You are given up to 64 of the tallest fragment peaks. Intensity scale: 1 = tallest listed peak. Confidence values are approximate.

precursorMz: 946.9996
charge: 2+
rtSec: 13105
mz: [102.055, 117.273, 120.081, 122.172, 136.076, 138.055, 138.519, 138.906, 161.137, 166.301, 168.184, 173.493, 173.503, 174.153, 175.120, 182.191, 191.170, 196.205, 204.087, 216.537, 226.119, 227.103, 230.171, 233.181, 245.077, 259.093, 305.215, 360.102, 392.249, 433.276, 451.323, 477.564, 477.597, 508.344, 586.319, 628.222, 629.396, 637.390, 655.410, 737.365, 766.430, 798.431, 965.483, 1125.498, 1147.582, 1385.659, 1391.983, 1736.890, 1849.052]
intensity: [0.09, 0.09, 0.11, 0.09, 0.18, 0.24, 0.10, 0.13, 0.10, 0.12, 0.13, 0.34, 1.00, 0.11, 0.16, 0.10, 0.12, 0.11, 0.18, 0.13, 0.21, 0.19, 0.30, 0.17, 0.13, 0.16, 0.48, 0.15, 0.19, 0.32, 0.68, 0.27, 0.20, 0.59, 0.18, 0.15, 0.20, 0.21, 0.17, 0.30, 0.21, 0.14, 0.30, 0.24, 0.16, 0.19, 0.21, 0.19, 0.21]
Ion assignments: 102.055 Imm-E; 120.081 Imm-F; 305.215 tag ion; 392.249 b1; 451.323 y1; 508.344 y2; 655.410 y3; 737.365 b4; 965.483 b6; 1125.498 b7; 1385.659 b9
Sequence: [TMTpro]-SETDLDC[Carbamidomethyl]IFGK[TMTpro], 0.99
Calculated mass: 1891.9847 Da
Share of listed intensity explained: 31%
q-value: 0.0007
Protein match: PIN2/TERF1-interacting telomerase inhibitor 1 (Pinx1, Q9CZX5)
Taxon: Mus musculus

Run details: Sample from Mus musculus. Cleavage enzyme: trypsin. Recorded with HCD fragmentation (instrument: Orbitrap Fusion).